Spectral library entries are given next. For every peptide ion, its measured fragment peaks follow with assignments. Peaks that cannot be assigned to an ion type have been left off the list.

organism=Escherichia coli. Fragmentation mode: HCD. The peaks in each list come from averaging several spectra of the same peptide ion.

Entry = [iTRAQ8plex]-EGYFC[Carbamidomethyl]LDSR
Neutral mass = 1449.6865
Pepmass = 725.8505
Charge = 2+
133.043;55 imm C(cam)
136.076;125 imm Y
158.093;100 y1-NH3
175.120;300 y1
245.124;78 y2-NH3
262.152;999 y2
305.210;64 tag ion
434.254;162 b1
491.275;63 b2
626.345;48 a3
654.341;88 b3
801.408;53 b4
1017.445;125 y8
1189.547;69 b7
//
Chance of being right: 99%

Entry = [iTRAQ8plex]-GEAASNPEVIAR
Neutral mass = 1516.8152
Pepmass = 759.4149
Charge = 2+
158.093;165 y1-NH3
175.120;999 y1
227.104;317 internal PE
229.131;168 y2-NH3
246.157;183 y2
305.211;213 tag ion
326.173;203 internal PEV
362.233;475 b1
458.311;360 y4
463.282;221 a2
491.276;552 b2
562.315;326 b3
633.353;217 b4
684.409;364 y6
834.429;541 b6
885.483;217 y8
956.523;262 y9
1027.559;457 y10
1060.523;189 b8
1156.605;219 y11
//
Chance of being right: 99%